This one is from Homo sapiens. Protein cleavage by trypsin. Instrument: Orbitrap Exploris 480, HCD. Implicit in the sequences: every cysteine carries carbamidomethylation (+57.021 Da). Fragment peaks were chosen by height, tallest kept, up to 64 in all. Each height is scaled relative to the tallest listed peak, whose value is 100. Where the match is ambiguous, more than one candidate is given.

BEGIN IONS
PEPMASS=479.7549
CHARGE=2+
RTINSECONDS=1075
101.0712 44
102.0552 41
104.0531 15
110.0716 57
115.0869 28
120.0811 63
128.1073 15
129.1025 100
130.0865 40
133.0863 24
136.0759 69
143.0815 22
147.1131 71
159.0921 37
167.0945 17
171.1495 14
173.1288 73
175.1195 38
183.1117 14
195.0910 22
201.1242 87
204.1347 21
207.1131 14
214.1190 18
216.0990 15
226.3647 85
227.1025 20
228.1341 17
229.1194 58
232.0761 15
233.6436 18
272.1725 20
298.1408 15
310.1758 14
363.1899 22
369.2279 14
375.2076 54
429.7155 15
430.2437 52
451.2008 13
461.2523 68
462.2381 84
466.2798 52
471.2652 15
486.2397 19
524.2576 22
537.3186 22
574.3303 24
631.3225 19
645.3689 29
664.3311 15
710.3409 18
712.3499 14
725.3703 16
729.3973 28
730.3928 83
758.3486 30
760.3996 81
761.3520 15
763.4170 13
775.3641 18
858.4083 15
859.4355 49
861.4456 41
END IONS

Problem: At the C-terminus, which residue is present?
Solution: Lysine (K)

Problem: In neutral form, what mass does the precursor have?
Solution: 957.495 Da [(m/z − 1.00728) × 2].

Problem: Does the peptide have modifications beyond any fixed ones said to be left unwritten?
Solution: Modifications to report: none.

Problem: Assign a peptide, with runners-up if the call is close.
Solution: {"VEVQQPMK": "99%"}

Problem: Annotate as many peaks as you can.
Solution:
147.1131: y_1
375.2076: y_3
631.3225: y_5
730.3928: y_6
859.4355: y_7
229.1194: b_2
129.1025: y_1-H2O
130.0865: y_1-NH3
486.2397: y_4-NH3
310.1758: b_3-H2O
664.3311: b_6-NH3
201.1242: a_2
101.0712: Imm-Q
102.0552: Imm-E
104.0531: Imm-M

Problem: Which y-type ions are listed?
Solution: y1, y3, y5, y6 and y7.

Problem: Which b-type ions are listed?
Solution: b2.